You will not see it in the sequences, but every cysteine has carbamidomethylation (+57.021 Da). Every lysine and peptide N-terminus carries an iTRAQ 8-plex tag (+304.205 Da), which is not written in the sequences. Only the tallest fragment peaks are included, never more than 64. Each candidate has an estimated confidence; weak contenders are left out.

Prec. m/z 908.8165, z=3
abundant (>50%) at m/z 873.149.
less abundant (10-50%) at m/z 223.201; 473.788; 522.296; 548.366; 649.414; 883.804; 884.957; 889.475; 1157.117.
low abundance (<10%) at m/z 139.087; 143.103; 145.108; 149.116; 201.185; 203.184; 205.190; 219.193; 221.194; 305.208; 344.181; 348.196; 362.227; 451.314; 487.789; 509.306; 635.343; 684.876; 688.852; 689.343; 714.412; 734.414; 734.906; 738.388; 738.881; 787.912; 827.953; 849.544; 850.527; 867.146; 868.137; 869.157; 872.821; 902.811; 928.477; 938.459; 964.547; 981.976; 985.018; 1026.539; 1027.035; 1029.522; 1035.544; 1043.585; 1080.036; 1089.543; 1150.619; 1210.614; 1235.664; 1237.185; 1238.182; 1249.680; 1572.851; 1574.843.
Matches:
* GTGLANRCP[Oxidation]EVVGEDSITPK [likely, 70%]
Precursor neutral mass: 2723.428 Da
Fragment assignments: 548.366 -> y2, 649.414 -> y3, 473.788 -> y6-H2O++, 902.811 -> parent-H2O+++, 1150.619 -> y8, 849.544 -> y5, 938.459 -> b15++, 487.789 -> b7++, 451.314 -> y1, 362.227 -> b1, 787.912 -> b12++, 981.976 -> b16++, 1574.843 -> b12, 1249.680 -> y9, 964.547 -> y6, 688.852 -> b10++, 738.388 -> b11++, 1029.522 -> b17-H2O++, 1080.036 -> b18-H2O++, 1572.851 -> y12-H2O

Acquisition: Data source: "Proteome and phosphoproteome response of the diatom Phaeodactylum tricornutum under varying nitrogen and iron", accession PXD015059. Material from Phaeodactylum tricornutum was analysed. The sample: material: cells. Digested with trypsin. The experiment used LTQ Orbitrap Velos as its mass spectrometer.